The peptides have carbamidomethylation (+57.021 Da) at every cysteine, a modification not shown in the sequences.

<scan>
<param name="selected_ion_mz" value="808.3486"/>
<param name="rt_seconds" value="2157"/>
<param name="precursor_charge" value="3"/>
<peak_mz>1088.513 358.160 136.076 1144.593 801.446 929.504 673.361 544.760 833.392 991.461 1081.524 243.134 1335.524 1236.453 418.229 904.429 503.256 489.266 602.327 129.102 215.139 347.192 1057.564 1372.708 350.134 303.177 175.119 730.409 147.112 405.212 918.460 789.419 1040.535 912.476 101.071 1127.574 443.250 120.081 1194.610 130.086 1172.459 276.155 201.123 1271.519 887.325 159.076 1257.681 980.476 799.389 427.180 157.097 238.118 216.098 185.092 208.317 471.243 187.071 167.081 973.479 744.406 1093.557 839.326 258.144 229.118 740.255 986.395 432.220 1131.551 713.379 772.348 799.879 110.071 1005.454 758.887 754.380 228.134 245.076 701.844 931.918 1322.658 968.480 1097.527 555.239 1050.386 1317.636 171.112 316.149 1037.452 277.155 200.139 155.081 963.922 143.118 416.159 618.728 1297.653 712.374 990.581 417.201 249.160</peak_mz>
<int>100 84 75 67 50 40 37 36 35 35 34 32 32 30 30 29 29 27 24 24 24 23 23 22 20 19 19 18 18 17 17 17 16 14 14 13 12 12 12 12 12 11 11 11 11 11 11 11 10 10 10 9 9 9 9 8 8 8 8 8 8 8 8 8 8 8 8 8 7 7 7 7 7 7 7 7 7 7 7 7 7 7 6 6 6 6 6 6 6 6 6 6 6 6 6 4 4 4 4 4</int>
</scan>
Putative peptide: DAYFSM(+15.99)M(+15.99)DKDVPSACAVAEQR (confidence 0.99)
Formula: C100H155N27O37S3; Calculated monoisotopic mass: 2422.0239 Da; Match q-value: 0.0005; Protein: A-kinase anchor protein SPHKAP (SPHKAP, Q2M3C7); Residues: 343-363; Taxon: Homo sapiens; Observed mass: 2422.024 Da; Order not shown by the fragments: D1-A2, S5-D10
What each peak is: 101.071 immonium Q | 120.081 immonium F | 136.076 immonium Y | 159.076 a2 | 175.119 y1 | 187.071 b2 | 303.177 y2 | 350.134 b3 | 416.159 internal-PSAC | 417.201 y7^2 | 432.220 y3 | 503.256 y4 | 544.760 y10^2 | 602.327 y5 | 618.728 b10^2 | 673.361 y6 | 833.392 y7 | 904.429 y8 | 931.918 y17-CH4SO^2 | 963.922 y17^2 | 991.461 y9 | 1005.454 y18-CH4SO^2 | 1037.452 y18^2 | 1088.513 y10 | 1172.459 b10-CH4SO | 1236.453 b10 | 1271.519 b11-CH4SO | 1335.524 b11
Probable second peptide in the scan: IEDLSQQAQLAAAEK [z=2] - 147.112 y1 | 243.134 b2 | 276.155 y2 | 347.192 y3 | 358.160 b3 | 418.229 y4 | 471.243 b4 | 489.266 y5 | 730.409 y7 | 801.446 y8 | 929.504 y9 | 1057.564 y10 | 1144.593 y11 | 1257.681 y12 | 1372.708 y13

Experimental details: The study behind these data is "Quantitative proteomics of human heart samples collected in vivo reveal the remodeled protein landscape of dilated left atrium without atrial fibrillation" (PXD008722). Sample species: Homo sapiens. Sample conditions: material: right atrium biopsy; clinical group: mitral valve regurgitation; fraction: 10. The peptides come from proteins digested with trypsin. Fragment spectra were generated by HCD and measured on Q Exactive.